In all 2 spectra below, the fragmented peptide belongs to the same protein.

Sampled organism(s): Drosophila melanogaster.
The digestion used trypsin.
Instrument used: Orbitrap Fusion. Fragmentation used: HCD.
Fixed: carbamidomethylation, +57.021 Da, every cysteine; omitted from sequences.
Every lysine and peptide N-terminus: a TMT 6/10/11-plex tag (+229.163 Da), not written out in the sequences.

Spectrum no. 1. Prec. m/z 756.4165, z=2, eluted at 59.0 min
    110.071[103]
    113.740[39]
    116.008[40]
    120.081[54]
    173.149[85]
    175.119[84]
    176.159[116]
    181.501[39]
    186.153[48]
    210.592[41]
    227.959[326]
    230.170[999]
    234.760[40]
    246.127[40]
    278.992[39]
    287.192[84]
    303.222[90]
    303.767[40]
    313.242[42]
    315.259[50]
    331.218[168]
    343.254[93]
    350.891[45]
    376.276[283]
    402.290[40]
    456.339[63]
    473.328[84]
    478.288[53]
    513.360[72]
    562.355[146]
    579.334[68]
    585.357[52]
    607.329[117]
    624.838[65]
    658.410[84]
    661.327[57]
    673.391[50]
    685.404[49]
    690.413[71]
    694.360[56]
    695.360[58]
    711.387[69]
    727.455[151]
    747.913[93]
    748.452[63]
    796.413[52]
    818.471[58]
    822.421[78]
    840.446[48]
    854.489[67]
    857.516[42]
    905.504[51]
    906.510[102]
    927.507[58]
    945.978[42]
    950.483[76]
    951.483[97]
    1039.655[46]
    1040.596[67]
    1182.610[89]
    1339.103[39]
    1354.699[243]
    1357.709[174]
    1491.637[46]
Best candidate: TFESQQWK (prob. 99%)
Fragment matches:
    110.071[103] "?"
    113.740[39] "?"
    116.008[40] "?"
    120.081[54] "imm(F)"
    173.149[85] "?"
    175.119[84] "?"
    176.159[116] "?"
    181.501[39] "?"
    186.153[48] "?"
    210.592[41] "?"
    227.959[326] "?"
    230.170[999] "whole tag"
    234.760[40] "?"
    246.127[40] "?"
    278.992[39] "?"
    287.192[84] "?"
    303.222[90] "a1"
    303.767[40] "?"
    313.242[42] "?"
    315.259[50] "?"
    331.218[168] "b1"
    343.254[93] "?"
    350.891[45] "?"
    376.276[283] "y1"
    402.290[40] "?"
    456.339[63] "?"
    473.328[84] "?"
    478.288[53] "b2"
    513.360[72] "?"
    562.355[146] "y2"
    579.334[68] "a3"
    585.357[52] "?"
    607.329[117] "b3"
    624.838[65] "?"
    658.410[84] "?"
    661.327[57] "?"
    673.391[50] "y3-NH3"
    685.404[49] "?"
    690.413[71] "y3"
    694.360[56] "b4"
    695.360[58] "?"
    711.387[69] "?"
    727.455[151] "?"
    747.913[93] "?"
    748.452[63] "?"
    796.413[52] "?"
    818.471[58] "y4"
    822.421[78] "b5"
    840.446[48] "?"
    854.489[67] "?"
    857.516[42] "?"
    905.504[51] "y5"
    906.510[102] "?"
    927.507[58] "?"
    945.978[42] "?"
    950.483[76] "b6"
    951.483[97] "?"
    1039.655[46] "?"
    1040.596[67] "?"
    1182.610[89] "?"
    1339.103[39] "?"
    1354.699[243] "?"
    1357.709[174] "?"
    1491.637[46] "?"

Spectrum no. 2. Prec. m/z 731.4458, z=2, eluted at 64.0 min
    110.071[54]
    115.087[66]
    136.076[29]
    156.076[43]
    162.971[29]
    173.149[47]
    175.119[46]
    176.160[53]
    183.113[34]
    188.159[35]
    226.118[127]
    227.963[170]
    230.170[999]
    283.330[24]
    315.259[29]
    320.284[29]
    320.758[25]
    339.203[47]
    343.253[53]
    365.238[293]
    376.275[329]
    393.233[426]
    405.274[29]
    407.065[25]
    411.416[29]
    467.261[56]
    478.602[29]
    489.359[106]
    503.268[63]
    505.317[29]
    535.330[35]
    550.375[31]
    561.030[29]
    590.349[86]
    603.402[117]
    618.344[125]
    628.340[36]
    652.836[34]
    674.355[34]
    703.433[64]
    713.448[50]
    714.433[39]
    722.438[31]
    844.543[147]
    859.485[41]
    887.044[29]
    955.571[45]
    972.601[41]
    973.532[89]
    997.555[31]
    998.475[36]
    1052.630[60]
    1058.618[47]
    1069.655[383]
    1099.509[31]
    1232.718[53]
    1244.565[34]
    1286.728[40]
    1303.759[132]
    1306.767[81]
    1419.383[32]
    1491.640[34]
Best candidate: YPQLQNLK (prob. 99%)
Fragment matches:
    110.071[54] "?"
    115.087[66] "?"
    136.076[29] "imm(Y)"
    156.076[43] "?"
    162.971[29] "?"
    173.149[47] "?"
    175.119[46] "?"
    176.160[53] "?"
    183.113[34] "?"
    188.159[35] "?"
    226.118[127] "PQ internal"
    227.963[170] "?"
    230.170[999] "whole tag"
    283.330[24] "?"
    315.259[29] "?"
    320.284[29] "?"
    320.758[25] "?"
    339.203[47] "PQL internal"
    343.253[53] "?"
    365.238[293] "a1"
    376.275[329] "y1"
    393.233[426] "b1"
    405.274[29] "?"
    407.065[25] "?"
    411.416[29] "?"
    467.261[56] "PQLQ internal"
    478.602[29] "?"
    489.359[106] "y2"
    503.268[63] "?"
    505.317[29] "?"
    535.330[35] "y7++"
    550.375[31] "?"
    561.030[29] "?"
    590.349[86] "a3"
    603.402[117] "y3"
    618.344[125] "b3"
    628.340[36] "?"
    652.836[34] "?"
    674.355[34] "?"
    703.433[64] "?"
    713.448[50] "y4-H2O"
    714.433[39] "y4-NH3"
    722.438[31] "precursor-H2O++"
    844.543[147] "y5"
    859.485[41] "b5"
    887.044[29] "?"
    955.571[45] "y6-NH3"
    972.601[41] "y6"
    973.532[89] "b6"
    997.555[31] "?"
    998.475[36] "?"
    1052.630[60] "y7-NH3"
    1058.618[47] "?"
    1069.655[383] "y7"
    1099.509[31] "?"
    1232.718[53] "?"
    1244.565[34] "?"
    1286.728[40] "?"
    1303.759[132] "?"
    1306.767[81] "?"
    1419.383[32] "?"
    1491.640[34] "?"

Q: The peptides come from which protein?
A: BRWD3 (BRWD3, Q9VC96).